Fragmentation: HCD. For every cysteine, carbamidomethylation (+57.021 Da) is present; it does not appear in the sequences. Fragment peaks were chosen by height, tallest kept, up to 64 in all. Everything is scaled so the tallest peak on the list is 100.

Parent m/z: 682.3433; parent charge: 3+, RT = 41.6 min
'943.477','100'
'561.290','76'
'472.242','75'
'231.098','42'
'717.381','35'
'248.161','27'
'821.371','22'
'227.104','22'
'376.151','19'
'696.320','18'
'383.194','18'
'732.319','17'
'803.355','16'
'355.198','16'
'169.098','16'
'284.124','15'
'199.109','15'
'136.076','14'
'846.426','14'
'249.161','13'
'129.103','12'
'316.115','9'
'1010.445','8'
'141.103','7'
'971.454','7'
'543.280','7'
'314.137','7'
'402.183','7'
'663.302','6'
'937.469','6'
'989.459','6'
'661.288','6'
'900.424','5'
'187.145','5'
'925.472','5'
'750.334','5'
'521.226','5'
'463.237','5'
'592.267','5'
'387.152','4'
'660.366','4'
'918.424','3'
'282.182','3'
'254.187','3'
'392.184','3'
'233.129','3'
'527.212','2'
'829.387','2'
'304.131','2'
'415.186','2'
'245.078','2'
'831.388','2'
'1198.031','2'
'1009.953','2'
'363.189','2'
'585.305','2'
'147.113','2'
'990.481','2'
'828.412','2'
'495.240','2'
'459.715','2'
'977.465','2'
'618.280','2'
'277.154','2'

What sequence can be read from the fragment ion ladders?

The neutral mass of the precursor (m/z 682.3433, 3+) is 2044.008 Da.

y series read C-terminus first; origin at water plus a proton (19.018):
y1 147.113: +128.095 = K
y2 248.161: +101.048 = T
y3 363.189: +115.028 = D
y5 561.290: +198.101 = tentatively P + T, order unknown
y? 717.381: +156.091 = tentatively R, or G + V, order unknown
y? 846.426: +129.045 = E
y? 943.477: +97.051 = P
From the last y ion up to MH+: 1101.54 = a gap of unknown composition

b-ion series, N-terminus onward, starting at 1.007 (a proton):
b2 277.154: +276.147 = tentatively L/I + Y, order unknown
b3 392.184: +115.030 = D
b4 521.226: +129.042 = E
b5 592.267: +71.041 = A
b6 663.302: +71.035 = A
b7 750.334: +87.032 = S
b8 821.371: +71.037 = A
b9 918.424: +97.053 = P
b10 989.459: +71.035 = A

b 989.459 plus y 943.477 differs from the neutral mass plus two protons by 113.09 = L/I

Sequence with mass gaps: <276.147>DEAASAPALPE<156.091><198.101>DTK. L stands for leucine or isoleucine, which have the same mass.

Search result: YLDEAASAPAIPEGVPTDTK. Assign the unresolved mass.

276.147: YL, 276.147 by calculation
156.091: GV, 156.090 by calculation
198.101: PT, 198.100 by calculation
Peptide mass: 2044.000 Da (calculated).

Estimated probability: 99%
Annotated peaks: y9 = 943.477, y5 = 561.290, y9++ = 472.242, y7 = 717.381, y2 = 248.161, b8 = 821.371, int PE = 227.104, int PEGV = 383.194, b7-H2O = 732.319, b8-H2O = 803.355, int GVPT = 355.198, int AP = 169.098, int PEG = 284.124, int PT = 199.109, immonium Y = 136.076, y8 = 846.426, a2 = 249.161, y1-H2O = 129.103, int DEA = 316.115, int AP-CO = 141.103, b10-H2O = 971.454, y5-H2O = 543.280, int PTD = 314.137, b6 = 663.302, b10 = 989.459, y9-H2O = 925.472, b7 = 750.334, b4 = 521.226, y9-H2O++ = 463.237, b5 = 592.267, int DEAA = 387.152, b9 = 918.424, int PAI = 282.182, b3 = 392.184, int PTDT = 415.186, int DE = 245.078, y3 = 363.189, y1 = 147.113, y8-H2O = 828.412, b2 = 277.154